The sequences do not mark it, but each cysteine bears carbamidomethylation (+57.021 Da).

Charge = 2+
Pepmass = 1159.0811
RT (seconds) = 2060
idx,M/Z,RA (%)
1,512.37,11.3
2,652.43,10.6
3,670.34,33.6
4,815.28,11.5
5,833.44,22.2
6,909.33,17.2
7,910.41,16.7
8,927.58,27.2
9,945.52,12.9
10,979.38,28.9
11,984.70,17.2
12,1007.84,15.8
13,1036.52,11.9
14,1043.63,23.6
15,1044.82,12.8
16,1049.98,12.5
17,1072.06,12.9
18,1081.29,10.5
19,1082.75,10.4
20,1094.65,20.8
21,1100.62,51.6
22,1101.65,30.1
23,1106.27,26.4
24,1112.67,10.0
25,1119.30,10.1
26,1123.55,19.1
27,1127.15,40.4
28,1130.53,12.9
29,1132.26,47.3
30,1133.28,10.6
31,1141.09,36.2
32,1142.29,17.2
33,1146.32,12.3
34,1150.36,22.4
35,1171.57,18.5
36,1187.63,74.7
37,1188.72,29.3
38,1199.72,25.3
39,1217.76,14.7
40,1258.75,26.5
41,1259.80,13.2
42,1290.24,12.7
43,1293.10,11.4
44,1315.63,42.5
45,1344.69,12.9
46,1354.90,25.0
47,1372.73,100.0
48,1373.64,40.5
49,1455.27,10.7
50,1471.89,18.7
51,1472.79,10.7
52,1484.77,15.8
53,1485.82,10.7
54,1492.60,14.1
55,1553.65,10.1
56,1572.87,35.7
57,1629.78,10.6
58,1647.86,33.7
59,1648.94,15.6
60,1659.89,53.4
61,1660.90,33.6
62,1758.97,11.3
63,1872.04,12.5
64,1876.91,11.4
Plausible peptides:
1. GVGMTLVSTVGGASGPLYGTAFM[+15.9949]K	99%
PTMs: oxidation on M23; Calculated monoisotopic mass: 2316.1494 Da; Bonds covered: 16 of 23; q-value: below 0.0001
Peak assignments: 512.37 is y4, 652.43 is y6-H2O, 670.34 is y6, 833.44 is y7, 927.58 is b10-H2O, 945.52 is b10, 984.70 is b11-H2O, 1043.63 is y9, 1044.82 is y9 iso1, 1081.29 is y22^2, 1100.62 is y10, 1101.65 is y10 iso1, 1112.67 is b13-H2O, 1130.53 is b13 or y23^2, 1150.36 is precursor-H2O^2, 1187.63 is y11, 1188.72 is y11 iso1, 1199.72 is b14-H2O, 1217.76 is b14, 1258.75 is y12, 1259.80 is y12 iso1, 1315.63 is y13, 1372.73 is y14, 1373.64 is y14 iso1, 1471.89 is y15, 1472.79 is y15 iso1, 1484.77 is b17, 1485.82 is b17 iso1, 1572.87 is y16, 1647.86 is b18, 1648.94 is b18 iso1, 1659.89 is y17, 1660.90 is y17 iso1, 1758.97 is y18, 1872.04 is y19, 1876.91 is b21

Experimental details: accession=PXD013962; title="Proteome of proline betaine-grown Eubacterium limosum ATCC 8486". The sample under study is from Eubacterium limosum. Anaerobic cultures harvested at OD600 0.45; cryogrinding, RIPA and urea/thiourea lysis, TCA precipitation, trypsin digestion; 2D LC (high-pH C18, 8 fractions, then low-pH C18) on Orbitrap Fusion with CID/ETD ion-trap MS2. Conditions of this sample: strain: ATCC 8486; material: cells; medium: defined medium with 50 mM proline betaine; treatment: growth substrate proline betaine. The digesting enzyme was trypsin. The spectra were recorded on Orbitrap Fusion. Fragments were measured at unit resolution, so match them within 0.5 m/z.